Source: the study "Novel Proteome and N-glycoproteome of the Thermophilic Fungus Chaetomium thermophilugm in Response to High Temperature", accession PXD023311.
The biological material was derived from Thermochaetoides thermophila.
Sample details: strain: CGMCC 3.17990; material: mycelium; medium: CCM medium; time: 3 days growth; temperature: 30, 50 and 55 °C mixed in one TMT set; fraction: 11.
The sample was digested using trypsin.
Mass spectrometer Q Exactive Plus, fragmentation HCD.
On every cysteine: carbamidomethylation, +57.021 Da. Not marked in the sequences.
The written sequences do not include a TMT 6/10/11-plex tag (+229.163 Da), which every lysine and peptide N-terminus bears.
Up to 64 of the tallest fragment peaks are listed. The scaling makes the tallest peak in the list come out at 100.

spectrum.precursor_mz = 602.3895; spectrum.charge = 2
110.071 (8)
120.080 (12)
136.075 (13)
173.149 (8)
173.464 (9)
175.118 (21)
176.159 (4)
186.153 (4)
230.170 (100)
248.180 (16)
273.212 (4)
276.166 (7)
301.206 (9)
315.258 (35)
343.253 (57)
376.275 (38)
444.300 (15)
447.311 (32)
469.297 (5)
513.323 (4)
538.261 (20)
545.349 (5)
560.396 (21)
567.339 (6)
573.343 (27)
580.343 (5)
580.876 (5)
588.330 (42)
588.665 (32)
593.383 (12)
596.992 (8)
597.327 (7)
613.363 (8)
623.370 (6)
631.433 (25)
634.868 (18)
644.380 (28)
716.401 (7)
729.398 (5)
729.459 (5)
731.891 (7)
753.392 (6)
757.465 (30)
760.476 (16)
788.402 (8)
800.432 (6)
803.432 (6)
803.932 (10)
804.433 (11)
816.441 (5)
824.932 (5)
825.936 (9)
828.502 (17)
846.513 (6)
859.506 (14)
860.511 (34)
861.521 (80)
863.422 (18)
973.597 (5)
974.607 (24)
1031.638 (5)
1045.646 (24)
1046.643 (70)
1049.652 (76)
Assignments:
376.28,y1 +K
447.31,y2 +A
560.40,y3 +L
631.43,y4 +A
760.48,y5 +E
861.52,y6 +T
343.25,b1 +I
444.30,b2 +T
573.34,b3 +E
644.38,b4 +A
757.47,b5 +L
828.50,b6 +A
315.26,a1
545.35,a3
593.38,precursor-H2O²⁺
230.17,tag ion
Top hit: ITEALAK
Estimated confidence: 0.99
PTMs: only the fixed ones
Molecular formula: C49[13C]8H100N10[15N]2O15
Monoisotopic mass: 1202.7640 Da
Mass error: +0.4 ppm
Intensity explained: 45%
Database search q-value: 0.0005
Species: Chaetomium thermophilum
Neutral mass: 1202.764 Da
Stretches of unproven order: none